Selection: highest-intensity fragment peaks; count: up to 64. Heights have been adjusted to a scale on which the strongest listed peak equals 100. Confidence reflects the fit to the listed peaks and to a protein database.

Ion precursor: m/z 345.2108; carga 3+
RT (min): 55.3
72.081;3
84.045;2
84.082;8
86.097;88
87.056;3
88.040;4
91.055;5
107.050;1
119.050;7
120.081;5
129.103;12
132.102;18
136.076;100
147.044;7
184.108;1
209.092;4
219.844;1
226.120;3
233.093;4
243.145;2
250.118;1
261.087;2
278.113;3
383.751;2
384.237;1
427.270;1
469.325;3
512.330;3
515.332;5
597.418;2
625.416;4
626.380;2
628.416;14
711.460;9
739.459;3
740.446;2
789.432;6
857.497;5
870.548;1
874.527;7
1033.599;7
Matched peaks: 132.10: y1 +L; 515.33: y4 +RNL; 628.42: y5 +L; 870.55: y7 +NK; 278.11: b2 +YN; 789.43: b6; 427.27: y7-NH3^2; 261.09: b2-NH3; 250.12: a2; 243.15: internal NK; 384.24: internal LRN; 512.33: internal NKLR; 84.08: immonium K-NH3; 86.10: immonium L/I; 87.06: immonium N; 136.08: immonium Y
Candidate peptides:
1) YNKLRNLL [confident]
Monoisotopic mass: 1032.6080 Da | Intensity explained: 71% | Protein match: DIS3-like exonuclease 1 (DIS3L, Q8TF46) | Protein positions: 100-107 | Organism: Homo sapiens | Order taken from the database: R5-N6

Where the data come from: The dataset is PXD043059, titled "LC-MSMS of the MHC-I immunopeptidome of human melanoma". Sample source (organism): Homo sapiens. Conditions of this sample: extract: MHC class I immunoprecipitated peptides. Digestion: none; peptides measured without protease treatment. Instrument: orbitrap.